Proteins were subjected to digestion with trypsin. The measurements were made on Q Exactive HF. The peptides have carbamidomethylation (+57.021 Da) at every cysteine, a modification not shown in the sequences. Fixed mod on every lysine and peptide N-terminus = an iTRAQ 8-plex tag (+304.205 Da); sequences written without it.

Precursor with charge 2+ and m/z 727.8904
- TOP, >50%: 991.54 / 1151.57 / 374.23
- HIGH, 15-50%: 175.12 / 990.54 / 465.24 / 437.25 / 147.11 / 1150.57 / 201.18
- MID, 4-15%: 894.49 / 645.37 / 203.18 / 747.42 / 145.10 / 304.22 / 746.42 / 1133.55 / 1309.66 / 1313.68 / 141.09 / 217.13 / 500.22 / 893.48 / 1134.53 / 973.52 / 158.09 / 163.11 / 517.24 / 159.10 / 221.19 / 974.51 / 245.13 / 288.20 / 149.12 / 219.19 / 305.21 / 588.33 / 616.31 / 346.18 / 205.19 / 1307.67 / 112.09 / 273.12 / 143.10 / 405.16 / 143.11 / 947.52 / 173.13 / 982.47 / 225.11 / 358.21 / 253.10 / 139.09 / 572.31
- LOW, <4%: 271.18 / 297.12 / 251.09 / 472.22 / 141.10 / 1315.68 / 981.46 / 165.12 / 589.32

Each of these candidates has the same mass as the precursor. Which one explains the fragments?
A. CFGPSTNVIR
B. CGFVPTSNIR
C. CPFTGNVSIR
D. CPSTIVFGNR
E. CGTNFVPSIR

It is C, CPFTGNVSIR.

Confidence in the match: high, 99%
Peaks accounted for: y1 175.12, y9 990.54, b1 465.24, a1 437.25, b8-NH3 1150.57, y6 645.37, y7 746.42, y8 893.48, y9-NH3 973.52, y1-NH3 158.09, internal PFTGN 517.24, y2 288.20, intact tag 305.21, internal PFTGNV 616.31, internal PFT 346.18, imm R-NH3 112.09, internal TGN 273.12, y3-NH3 358.21, y2-NH3 271.18, b6 981.46